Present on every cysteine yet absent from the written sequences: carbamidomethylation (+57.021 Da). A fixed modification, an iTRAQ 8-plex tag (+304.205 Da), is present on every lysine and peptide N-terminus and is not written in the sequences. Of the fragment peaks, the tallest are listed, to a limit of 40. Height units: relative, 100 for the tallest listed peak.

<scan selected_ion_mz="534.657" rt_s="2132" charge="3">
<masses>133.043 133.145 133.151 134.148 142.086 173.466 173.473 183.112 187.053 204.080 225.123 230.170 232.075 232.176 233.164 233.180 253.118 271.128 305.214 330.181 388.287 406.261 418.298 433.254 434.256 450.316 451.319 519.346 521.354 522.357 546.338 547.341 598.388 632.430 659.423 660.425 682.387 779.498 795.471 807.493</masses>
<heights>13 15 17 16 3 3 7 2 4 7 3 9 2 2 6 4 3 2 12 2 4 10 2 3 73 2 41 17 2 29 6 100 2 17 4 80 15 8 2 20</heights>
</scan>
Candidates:
1) ELIFLCAK | 99%
Molecular formula: C60[13C]14H124N16[15N]2O18S; Matched intensity: 78%; Bond coverage: 7 of 7; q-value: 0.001; From protein: Thiosulfate sulfurtransferase RDL2, mitochondrial (RDL2, Q08742); Location: 101-108; Organism: Saccharomyces cerevisiae; Observed mass: 1600.949 Da; Stretches of unproven order: none
Peak assignments:
- 133.04: imm. C(cam)
- 204.08: CA-CO internal
- 232.08: CA internal
- 305.21: tag ion
- 406.26: a1+
- 434.26: b1+
- 451.32: y1+
- 519.35: a2+
- 522.36: y2+
- 547.34: b2+
- 632.43: a3+
- 660.43: b3+
- 682.39: y3+
- 779.50: a4+
- 795.47: y4+
- 807.49: b4+

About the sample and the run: The biological material was derived from Saccharomyces cerevisiae. Enzyme used for proteolysis: trypsin. Spectra were acquired by HCD fragmentation.